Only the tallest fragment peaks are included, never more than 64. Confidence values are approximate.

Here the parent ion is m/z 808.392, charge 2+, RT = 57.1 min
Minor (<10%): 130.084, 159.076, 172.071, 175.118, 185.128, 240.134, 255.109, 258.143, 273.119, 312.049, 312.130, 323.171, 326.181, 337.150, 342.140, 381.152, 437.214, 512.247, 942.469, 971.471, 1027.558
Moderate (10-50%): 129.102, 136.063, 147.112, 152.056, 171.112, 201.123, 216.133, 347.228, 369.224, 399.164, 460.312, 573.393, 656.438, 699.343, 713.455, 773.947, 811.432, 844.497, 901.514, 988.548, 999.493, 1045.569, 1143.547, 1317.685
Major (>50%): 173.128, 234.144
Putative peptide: SLGGGTGSGMGT[+79.9663]LLISK
Certainty: fair, 75%
Lower-ranked matches: SLGGGTGSGMGT[+79.9663]LLLSK, speculative, 20%
Precursor neutral mass: 1614.769 Da
Matched peaks under the best match:
y1-H2O	129.10
y1-NH3	130.08
y1	147.11
internal-GT	159.08
internal-LG	171.11
internal-GGG	172.07
a2	173.13
b2	201.12
y2-H2O	216.13
y2	234.14
b3-H2O	240.13
b3	258.14
internal-GGGT	273.12
y3	347.23
y4	460.31
b7-H2O	512.25
y5	573.39
y6-H3PO4	656.44
y7-H3PO4	713.46
y7	811.43
y8-H3PO4	844.50
y9-H3PO4	901.51
y8	942.47
y10-H3PO4	988.55
y9	999.49
y11-H3PO4	1045.57
y11	1143.55
y15-H3PO4	1317.69

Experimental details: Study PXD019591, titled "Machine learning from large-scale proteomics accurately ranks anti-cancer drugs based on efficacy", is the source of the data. Sampled organism(s): Homo sapiens. Sample details: material: cancer cell line. Digest: trypsin. Spectrometer: Q Exactive Plus.